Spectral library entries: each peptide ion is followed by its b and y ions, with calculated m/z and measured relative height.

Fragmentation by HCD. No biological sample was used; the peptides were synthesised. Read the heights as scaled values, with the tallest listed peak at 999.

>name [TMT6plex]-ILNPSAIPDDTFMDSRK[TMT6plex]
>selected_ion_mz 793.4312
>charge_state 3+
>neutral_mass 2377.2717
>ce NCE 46
#MZ;RelativeIntensity;assignment
310.2081;330;y3 2+
343.2543;999;b1
367.7216;10;y4 2+
376.2757;470;y1
456.3383;589;b2
532.3768;30;y2
557.2999;60;y7 2+
570.3813;899;b3
614.8133;40;y8 2+
619.4089;440;y3
667.4340;40;b4
720.8531;30;y10 2+
734.4358;20;y4
754.4661;210;b5
825.5032;130;b6
865.4763;20;y5
938.5872;20;b7
1012.5447;20;y6
1113.5924;50;y7
1228.6194;40;y8
1440.6991;60;y10
$$$$

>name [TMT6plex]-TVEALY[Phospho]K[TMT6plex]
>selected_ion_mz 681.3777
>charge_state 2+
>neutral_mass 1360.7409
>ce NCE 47
#MZ;RelativeIntensity;assignment
331.2179;999;b1
376.2757;460;y1
430.2863;350;b2
559.3289;719;b3
619.3054;170;y2
630.3660;410;b4
732.3895;80;y3
743.4501;120;b5
803.4266;60;y4
1031.5376;10;y6
$$$$

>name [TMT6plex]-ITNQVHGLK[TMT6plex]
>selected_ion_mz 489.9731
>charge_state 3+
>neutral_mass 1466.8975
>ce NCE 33
#MZ;RelativeIntensity;assignment
342.2237;620;y4 2+
343.2543;103;b1
376.2757;253;y1
391.7579;34;y5 2+
444.3019;92;b2
461.7690;138;b6 2+
489.3598;241;y2
546.3813;999;y3
546.8218;34;b8 2+
558.3448;230;b3
683.4402;459;y4
686.4034;609;b4
782.5086;23;y5
785.4719;379;b5
$$$$

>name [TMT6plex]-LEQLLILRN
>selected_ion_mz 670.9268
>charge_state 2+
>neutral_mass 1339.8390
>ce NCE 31
#MZ;RelativeIntensity;assignment
343.2543;200;b1
472.2969;200;b2
604.9000;999;b8 2+
713.4395;400;b4
826.5236;799;b5
869.5567;400;y7
939.6076;599;b6
998.5993;400;y8
1052.6917;200;b7
$$$$

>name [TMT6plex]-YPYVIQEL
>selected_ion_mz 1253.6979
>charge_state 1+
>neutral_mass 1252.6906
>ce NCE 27
#MZ;RelativeIntensity;assignment
389.2031;50;y3
393.2336;869;b1
490.2863;70;b2
502.2871;40;y4
653.3496;380;b3
752.4180;999;b4
861.4716;629;y7
865.5021;919;b5
993.5607;430;b6
1122.6033;460;b7
$$$$

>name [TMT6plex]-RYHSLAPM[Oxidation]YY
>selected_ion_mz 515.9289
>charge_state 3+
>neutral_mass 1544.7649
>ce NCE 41
#MZ;RelativeIntensity;assignment
182.0812;110;y1
343.7004;50;b3 2+
345.1445;40;y2
386.2713;20;b1
387.2164;240;b4 2+
443.7585;460;b5 2+
479.2770;999;b6 2+
527.8034;130;b7 2+
549.3347;10;b2
601.3211;30;b8 2+
686.3936;20;b3
773.4256;50;b4
886.5096;50;b5
957.5468;90;b6
$$$$

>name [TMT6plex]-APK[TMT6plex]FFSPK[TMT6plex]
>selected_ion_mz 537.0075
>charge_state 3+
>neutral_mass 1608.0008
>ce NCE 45
#MZ;RelativeIntensity;assignment
237.1679;20;y2 2+
301.2073;579;b1
376.2757;360;y1
378.2626;80;b3 2+
398.2601;30;b2
451.7968;120;b4 2+
473.3285;999;y2
525.3311;100;b5 2+
560.3605;350;y3
568.8470;70;b6 2+
606.3813;40;y6 2+
654.9077;350;y7 2+
707.4290;230;y4
755.5180;50;b3
854.4974;210;y5
902.5864;40;b4
1049.6548;20;b5
1136.6869;20;b6
$$$$

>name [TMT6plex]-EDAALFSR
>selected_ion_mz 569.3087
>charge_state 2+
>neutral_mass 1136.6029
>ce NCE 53
#MZ;RelativeIntensity;assignment
175.1190;769;y1
262.1510;160;y2
359.2128;200;b1
409.2194;60;y3
474.2397;999;b2
522.3035;30;y4
545.2769;699;b3
593.3406;20;y5
616.3140;410;b4
664.3777;90;y6
729.3980;40;b5
779.4046;10;y7
$$$$

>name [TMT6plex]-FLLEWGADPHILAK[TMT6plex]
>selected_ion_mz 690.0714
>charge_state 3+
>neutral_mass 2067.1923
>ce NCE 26
#MZ;RelativeIntensity;assignment
376.2757;32;y1
405.7736;64;y5 2+
447.3128;97;y2
454.3000;999;y6 2+
560.3969;226;y3
673.4810;129;y4
698.3666;193;b10 2+
732.4493;32;b4
754.9086;129;b11 2+
811.4506;64;b12 2+
1161.6141;483;b8
$$$$

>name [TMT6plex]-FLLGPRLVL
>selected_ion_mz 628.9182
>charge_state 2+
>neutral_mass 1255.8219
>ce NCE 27
#MZ;RelativeIntensity;assignment
132.1019;30;y1
231.1703;80;y2
377.2386;310;b1
457.2947;400;b6 2+
490.3227;220;b2
513.8367;210;b7 2+
563.3709;999;b8 2+
597.4083;70;y5
603.4067;390;b3
654.4297;340;y6
660.4282;170;b4
767.5138;200;y7
880.5978;140;y8
$$$$

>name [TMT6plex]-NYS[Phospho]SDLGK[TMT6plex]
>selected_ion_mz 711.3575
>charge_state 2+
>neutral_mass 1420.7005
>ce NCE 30
#MZ;RelativeIntensity;assignment
344.2131;539;b1
376.2757;240;y1
433.2972;350;y2
507.2765;370;b2
546.3813;999;y3
661.4082;170;y4
748.4402;539;y5
876.3338;250;b5
915.4386;50;y6
$$$$

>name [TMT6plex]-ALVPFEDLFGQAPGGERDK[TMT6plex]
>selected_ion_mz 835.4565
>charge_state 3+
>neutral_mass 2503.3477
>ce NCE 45
#MZ;RelativeIntensity;assignment
301.2073;929;b1
324.2055;10;y3 2+
376.2757;230;y1
414.2914;999;b2
491.3027;70;y2
494.2747;40;y7 2+
513.3598;669;b3
529.7932;20;y8 2+
622.3333;10;y10 2+
647.4038;30;y3
695.8674;10;y11 2+
752.4095;10;y12 2+
757.4810;40;b5
874.4443;10;y14 2+
890.4893;20;y6
987.5421;110;y7
1001.5505;100;b7
1058.5792;30;y8
1114.6345;10;b8
1243.6592;40;y10
1390.7277;20;y11
1503.8118;10;y12
$$$$

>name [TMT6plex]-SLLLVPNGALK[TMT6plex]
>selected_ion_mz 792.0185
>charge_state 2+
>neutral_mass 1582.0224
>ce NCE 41
#MZ;RelativeIntensity;assignment
317.2022;360;b1
376.2757;320;y1
430.2863;609;b2
489.3598;160;y2
543.3704;999;b3
560.3969;50;y3
617.4184;120;y4
656.4544;709;b4
731.4613;80;y5
755.5228;180;b5
828.5141;569;y6
927.5825;80;y7
1040.6665;20;y8
1153.7506;10;y9
$$$$